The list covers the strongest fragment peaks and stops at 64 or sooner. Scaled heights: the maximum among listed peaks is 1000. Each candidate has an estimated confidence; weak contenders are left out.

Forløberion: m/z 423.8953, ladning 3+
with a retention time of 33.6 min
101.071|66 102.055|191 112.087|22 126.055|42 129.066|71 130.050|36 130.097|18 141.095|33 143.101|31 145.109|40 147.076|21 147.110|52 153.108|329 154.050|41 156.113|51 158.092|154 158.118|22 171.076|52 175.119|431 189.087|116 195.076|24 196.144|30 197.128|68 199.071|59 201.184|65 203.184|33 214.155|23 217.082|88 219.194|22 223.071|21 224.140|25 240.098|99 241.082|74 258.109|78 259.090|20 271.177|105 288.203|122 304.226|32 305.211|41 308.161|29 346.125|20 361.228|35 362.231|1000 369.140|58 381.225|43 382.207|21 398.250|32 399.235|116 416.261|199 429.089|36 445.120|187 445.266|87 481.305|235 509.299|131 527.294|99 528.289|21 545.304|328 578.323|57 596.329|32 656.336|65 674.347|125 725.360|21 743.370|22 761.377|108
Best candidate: [+304.2054]-GFSEEQLR (secure, 99%)
Mods: an iTRAQ 8-plex tag on the N-terminus; Theoretical neutral mass: 1268.6668 Da; Explained intensity: 71%; Bonds covered: 7 of 7; Protein match: Transgelin-3 (Tagln3, P37805); Residues whose order the peaks leave open: none
Marked peaks: immonium Q 101.071; immonium E 102.055; immonium R-NH3 112.087; y1-NH3+ 158.092; y1+ 175.119; SE-CO internal 189.087; SE-H2O internal 199.071; SE internal 217.082; EQ-H2O internal 240.098; EE-H2O internal 241.082; EQ internal 258.109; EE internal 259.090; y2-NH3+ 271.177; y2+ 288.203; whole tag 305.211; SEE internal 346.125; b1+ 362.231; y3-H2O+ 398.250; y3-NH3+ 399.235; y3+ 416.261; a2+ 481.305; b2+ 509.299; y4-H2O+ 527.294; y4-H2O+ 13C 528.289; y4+ 545.304; b3-H2O+ 578.323; b3+ 596.329; y5-H2O+ 656.336; y5+ 674.347; y6-H2O+ 743.370; y6+ 761.377

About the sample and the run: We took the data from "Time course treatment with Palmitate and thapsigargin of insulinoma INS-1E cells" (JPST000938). The sample was sourced from Rattus rattus. Sample details: material: INS-1E insulinoma cells; strain: INS-1E. Proteolysis: trypsin. Acquisition: HCD on LTQ Orbitrap Velos.